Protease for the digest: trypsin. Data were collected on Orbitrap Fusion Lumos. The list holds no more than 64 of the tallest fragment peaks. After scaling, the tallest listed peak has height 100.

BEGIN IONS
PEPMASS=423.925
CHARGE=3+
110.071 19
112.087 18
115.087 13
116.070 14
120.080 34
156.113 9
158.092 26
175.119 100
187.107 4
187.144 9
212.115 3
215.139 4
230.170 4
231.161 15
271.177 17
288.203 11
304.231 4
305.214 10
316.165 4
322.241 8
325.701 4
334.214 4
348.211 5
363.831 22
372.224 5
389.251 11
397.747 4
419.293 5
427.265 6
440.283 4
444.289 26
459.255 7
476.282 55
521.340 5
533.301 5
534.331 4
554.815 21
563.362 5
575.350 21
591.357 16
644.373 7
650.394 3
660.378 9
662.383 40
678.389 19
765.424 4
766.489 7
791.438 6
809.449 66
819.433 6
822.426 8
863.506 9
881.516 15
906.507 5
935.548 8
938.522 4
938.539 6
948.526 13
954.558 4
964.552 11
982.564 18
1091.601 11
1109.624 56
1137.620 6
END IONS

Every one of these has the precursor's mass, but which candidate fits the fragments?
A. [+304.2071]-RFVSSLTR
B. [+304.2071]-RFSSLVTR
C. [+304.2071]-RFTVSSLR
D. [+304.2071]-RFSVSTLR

D
Matching the b and y ions to the spectrum gives 8 for A, 6 for B, 6 for C and 12 for D.

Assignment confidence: 99%
Peak identities: 175.119 = y1; 809.449 = y7; 476.282 = y4; 662.383 = y6; 120.080 = immonium F; 158.092 = y1-NH3; 575.350 = y5; 678.389 = b3-NH3; 982.564 = b6; 112.087 = immonium R-NH3; 271.177 = y2-NH3; 591.357 = b2-NH3; 231.161 = b1++; 881.516 = b5; 288.203 = y2; 389.251 = y3; 964.552 = b6-H2O; 305.214 = intact tag; 187.144 = int. TL-CO; 863.506 = b5-H2O; 459.255 = y4-NH3; 644.373 = y6-H2O; 791.438 = y7-H2O; 372.224 = y3-NH3; 348.211 = b3++; 187.107 = int. SV; 215.139 = int. TL; 397.747 = b4++